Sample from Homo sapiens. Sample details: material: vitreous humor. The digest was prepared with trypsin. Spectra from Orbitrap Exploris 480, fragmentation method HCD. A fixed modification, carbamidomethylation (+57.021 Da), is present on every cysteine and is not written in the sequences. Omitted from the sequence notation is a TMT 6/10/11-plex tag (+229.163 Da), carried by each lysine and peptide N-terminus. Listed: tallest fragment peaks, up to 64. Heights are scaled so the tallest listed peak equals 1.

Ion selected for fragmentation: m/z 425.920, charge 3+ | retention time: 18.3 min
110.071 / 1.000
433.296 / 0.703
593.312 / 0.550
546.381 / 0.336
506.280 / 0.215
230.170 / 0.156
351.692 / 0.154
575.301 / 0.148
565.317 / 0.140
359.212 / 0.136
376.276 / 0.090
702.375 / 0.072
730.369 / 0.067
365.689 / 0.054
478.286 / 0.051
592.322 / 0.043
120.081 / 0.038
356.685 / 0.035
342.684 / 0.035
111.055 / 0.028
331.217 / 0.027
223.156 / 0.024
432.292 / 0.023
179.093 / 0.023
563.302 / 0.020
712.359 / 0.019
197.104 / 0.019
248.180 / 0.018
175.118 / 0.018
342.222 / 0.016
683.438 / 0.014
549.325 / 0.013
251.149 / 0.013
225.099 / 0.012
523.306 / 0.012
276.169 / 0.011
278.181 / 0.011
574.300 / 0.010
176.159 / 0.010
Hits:
#1 EFSHLGK - very strong, 99%
Elemental formula: C53[13C]8H96N12[15N]2O15
Theoretical neutral mass: 1274.7389 Da
Intensity explained: 90%
Bonds covered: 6 of 6
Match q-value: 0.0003
Source protein: Vitamin D-binding protein (GC, P02774)
Position in protein: 31-37
Measured neutral mass: 1274.738 Da
Order taken from the database: none
Fragment annotation:
110.071 / 1.000 (imm H)
433.296 / 0.703 (y2+)
593.312 / 0.550 (b3+)
546.381 / 0.336 (y3+)
506.280 / 0.215 (b2+)
230.170 / 0.156 (whole tag)
351.692 / 0.154 (unassigned)
575.301 / 0.148 (b3-H2O+)
565.317 / 0.140 (a3+)
359.212 / 0.136 (b1+)
376.276 / 0.090 (y1+)
702.375 / 0.072 (a4+)
730.369 / 0.067 (b4+)
365.689 / 0.054 (b4++)
478.286 / 0.051 (a2+)
592.322 / 0.043 (unassigned)
120.081 / 0.038 (imm F)
356.685 / 0.035 (b4-H2O++)
342.684 / 0.035 (unassigned)
111.055 / 0.028 (unassigned)
331.217 / 0.027 (a1+)
223.156 / 0.024 (HL-CO internal)
432.292 / 0.023 (unassigned)
179.093 / 0.023 (unassigned)
563.302 / 0.020 (unassigned)
712.359 / 0.019 (b4-H2O+)
197.104 / 0.019 (SH-CO internal)
248.180 / 0.018 (unassigned)
175.118 / 0.018 (unassigned)
342.222 / 0.016 (y4++)
683.438 / 0.014 (y4+)
549.325 / 0.013 (unassigned)
251.149 / 0.013 (HL internal)
225.099 / 0.012 (SH internal)
523.306 / 0.012 (unassigned)
276.169 / 0.011 (unassigned)
278.181 / 0.011 (unassigned)
574.300 / 0.010 (unassigned)
176.159 / 0.010 (unassigned)